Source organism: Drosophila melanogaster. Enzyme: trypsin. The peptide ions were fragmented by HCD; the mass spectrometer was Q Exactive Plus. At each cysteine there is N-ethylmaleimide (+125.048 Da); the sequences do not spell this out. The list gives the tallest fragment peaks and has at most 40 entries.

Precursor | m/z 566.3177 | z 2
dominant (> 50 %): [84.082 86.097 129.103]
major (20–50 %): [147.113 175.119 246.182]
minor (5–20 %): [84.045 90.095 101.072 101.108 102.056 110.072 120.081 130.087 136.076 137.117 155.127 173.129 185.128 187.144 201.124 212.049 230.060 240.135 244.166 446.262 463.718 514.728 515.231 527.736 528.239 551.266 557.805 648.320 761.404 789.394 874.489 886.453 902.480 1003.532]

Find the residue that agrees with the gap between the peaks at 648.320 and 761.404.
Observed 113.084, residue mass 113.084, matched to leucine or isoleucine (L/I).

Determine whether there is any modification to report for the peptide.
No modifications to list.

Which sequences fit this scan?
KELLSDAEVK, 0.99

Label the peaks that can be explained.
84.05 immonium E-H2O, 84.08 immonium K-NH3, 86.10 immonium L/I, 101.11 a1, 102.06 immonium E, 129.10 y1-H2O, 130.09 y1-NH3, 147.11 y1, 240.14 b2-H2O, 246.18 y2, 446.26 y4, 557.81 p-NH3²⁺, 648.32 y6, 761.40 y7, 874.49 y8, 886.45 b8, 1003.53 y9

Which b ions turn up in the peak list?
b8.

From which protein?
Xaa-Pro aminopeptidase ApepP (ApepP, Q9VJG0), residues 568 to 577.